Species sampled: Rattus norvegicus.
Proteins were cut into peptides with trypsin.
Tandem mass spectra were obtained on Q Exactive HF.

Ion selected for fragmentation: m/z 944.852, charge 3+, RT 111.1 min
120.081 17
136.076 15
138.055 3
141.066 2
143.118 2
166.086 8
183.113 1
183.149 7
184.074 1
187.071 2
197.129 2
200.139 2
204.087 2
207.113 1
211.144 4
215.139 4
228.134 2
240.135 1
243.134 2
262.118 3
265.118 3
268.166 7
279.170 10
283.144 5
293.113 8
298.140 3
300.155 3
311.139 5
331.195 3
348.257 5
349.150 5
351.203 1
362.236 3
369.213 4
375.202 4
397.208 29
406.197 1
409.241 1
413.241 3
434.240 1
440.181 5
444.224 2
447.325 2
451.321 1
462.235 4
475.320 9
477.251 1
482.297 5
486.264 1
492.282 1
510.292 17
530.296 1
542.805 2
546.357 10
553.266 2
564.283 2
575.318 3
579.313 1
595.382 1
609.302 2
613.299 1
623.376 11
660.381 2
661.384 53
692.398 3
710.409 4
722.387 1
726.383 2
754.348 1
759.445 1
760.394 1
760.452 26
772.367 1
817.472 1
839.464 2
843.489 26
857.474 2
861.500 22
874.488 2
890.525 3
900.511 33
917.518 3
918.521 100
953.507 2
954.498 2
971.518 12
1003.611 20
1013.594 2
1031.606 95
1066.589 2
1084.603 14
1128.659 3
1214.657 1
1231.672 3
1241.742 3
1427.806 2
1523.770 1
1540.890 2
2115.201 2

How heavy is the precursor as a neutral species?
A neutral mass of 2831.534 Da follows from (m/z − 1.00728) × 3.

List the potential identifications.
[TMTpro]-GIADVTGIPLGEIISFNIFYELF
Match confidence: 99%

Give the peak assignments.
[(120.08, "imm F"), (136.08, "imm Y"), (166.09, "y1+"), (183.15, "IP-CO internal"), (187.07, "AD internal"), (200.14, "NI-CO internal"), (211.14, "IP internal"), (215.14, "EI-CO internal"), (228.13, "NI internal"), (243.13, "EI internal"), (262.12, "FN internal"), (265.12, "YE-CO internal"), (268.17, "GIP internal"), (279.17, "y2+"), (283.14, "FY-CO internal"), (293.11, "YE internal"), (300.16, "IAD internal"), (311.14, "FY internal"), (349.15, "SFN internal"), (362.24, "b1+"), (369.21, "TGIP internal"), (375.20, "FNI internal"), (397.21, "PLGE internal"), (406.20, "YEL internal"), (413.24, "LGEI internal"), (440.18, "FYE internal"), (447.33, "a2+"), (462.24, "ISFN internal"), (475.32, "b2+"), (510.29, "PLGEI internal"), (546.36, "b3+"), (553.27, "y4-H2O+"), (623.38, "PLGEII internal"), (661.38, "b4+"), (760.45, "b5+"), (843.49, "b6-H2O+"), (861.50, "b6+"), (890.53, "a7+"), (900.51, "b7-H2O+"), (918.52, "b7+"), (1003.61, "a8+"), (1013.59, "b8-H2O+"), (1031.61, "b8+"), (1128.66, "b9+"), (1241.74, "b10+"), (1427.81, "b12+"), (1540.89, "b13+"), (2115.20, "b18+")]

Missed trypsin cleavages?
Zero.

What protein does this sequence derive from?
Acid ceramidase (Asah1, Q6P7S1), residues 117 to 139.

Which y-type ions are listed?
y1 and y2.